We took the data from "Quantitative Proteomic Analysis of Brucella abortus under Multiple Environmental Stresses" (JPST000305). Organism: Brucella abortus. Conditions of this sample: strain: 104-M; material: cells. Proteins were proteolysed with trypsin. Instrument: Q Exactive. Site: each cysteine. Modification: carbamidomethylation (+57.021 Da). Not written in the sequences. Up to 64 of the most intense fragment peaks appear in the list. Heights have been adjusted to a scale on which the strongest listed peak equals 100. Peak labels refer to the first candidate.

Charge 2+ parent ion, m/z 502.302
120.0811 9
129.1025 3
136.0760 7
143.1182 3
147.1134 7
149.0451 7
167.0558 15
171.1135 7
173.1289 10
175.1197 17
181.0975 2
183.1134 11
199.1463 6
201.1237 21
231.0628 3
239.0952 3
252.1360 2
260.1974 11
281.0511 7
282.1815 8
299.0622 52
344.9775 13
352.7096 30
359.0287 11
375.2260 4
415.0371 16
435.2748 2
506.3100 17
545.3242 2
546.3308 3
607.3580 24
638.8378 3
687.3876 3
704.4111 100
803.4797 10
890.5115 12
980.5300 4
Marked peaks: 175.1197 = y(1), 435.2748 = y(3), 506.3100 = y(4), 607.3580 = y(5), 704.4111 = y(6), 352.7096 = y(6)²⁺, 803.4797 = y(7), 890.5115 = y(8), 201.1237 = b(2), 687.3876 = y(6)-NH3, 183.1134 = b(2)-H2O, 282.1815 = b(3)-H2O, 173.1289 = a(2), 120.0811 = immonium F
Suggested sequence: LSVPTAFLR
Match probability: 0.99
Molecular formula: C47H78N12O12
Bonds covered: 7 of 8
Protein: Chromosomal replication initiator protein DnaA (dnaA, Q57G10)
Protein positions: 47-55
Taxon: Brucella abortus
Order taken from the database: F7-L8